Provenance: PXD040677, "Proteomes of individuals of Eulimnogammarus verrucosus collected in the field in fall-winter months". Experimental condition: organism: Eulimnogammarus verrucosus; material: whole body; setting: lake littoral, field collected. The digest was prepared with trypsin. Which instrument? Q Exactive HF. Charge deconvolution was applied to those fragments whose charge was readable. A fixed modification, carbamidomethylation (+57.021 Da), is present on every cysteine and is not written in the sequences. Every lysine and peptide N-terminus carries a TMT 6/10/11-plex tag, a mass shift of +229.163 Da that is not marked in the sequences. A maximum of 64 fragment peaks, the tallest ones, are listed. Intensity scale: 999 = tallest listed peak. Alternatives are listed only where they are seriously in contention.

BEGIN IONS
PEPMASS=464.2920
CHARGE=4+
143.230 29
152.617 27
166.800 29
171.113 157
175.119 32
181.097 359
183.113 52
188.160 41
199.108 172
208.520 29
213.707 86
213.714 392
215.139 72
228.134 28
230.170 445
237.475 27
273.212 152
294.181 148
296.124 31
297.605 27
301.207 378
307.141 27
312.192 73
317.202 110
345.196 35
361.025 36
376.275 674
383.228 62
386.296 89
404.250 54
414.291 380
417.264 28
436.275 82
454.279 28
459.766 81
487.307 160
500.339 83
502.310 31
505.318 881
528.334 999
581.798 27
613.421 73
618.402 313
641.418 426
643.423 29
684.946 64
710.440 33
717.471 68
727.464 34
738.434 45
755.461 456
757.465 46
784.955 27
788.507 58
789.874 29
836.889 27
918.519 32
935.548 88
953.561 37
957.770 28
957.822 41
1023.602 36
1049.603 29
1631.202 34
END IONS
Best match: ALNLNPTLAVLEK, very high
PTMs: only the fixed ones
Precursor mass error: -0.2 ppm
Intensity explained: 79%
Cleavages seen: 11 of 12
Explained peaks: 171.113 -> AV internal | 181.097 -> PT-H2O internal | 199.108 -> PT internal | 215.139 -> TL internal | 228.134 -> LN internal | 230.170 -> cleaved tag | 273.212 -> a1+ | 294.181 -> PTL-H2O internal | 301.207 -> b1+ | 312.192 -> PTL internal | 376.275 -> y1+ | 383.228 -> PTLA internal | 386.296 -> a2+ | 414.291 -> b2+ | 487.307 -> y2-H2O+ | 500.339 -> a3+ | 505.318 -> y2+ | 528.334 -> b3+ | 613.421 -> a4+ | 618.402 -> y3+ | 641.418 -> b4+ | 717.471 -> y4+ | 727.464 -> a5+ | 738.434 -> b5-NH3+ | 755.461 -> b5+ | 788.507 -> y5+ | 935.548 -> b7-H2O+ | 953.561 -> b7+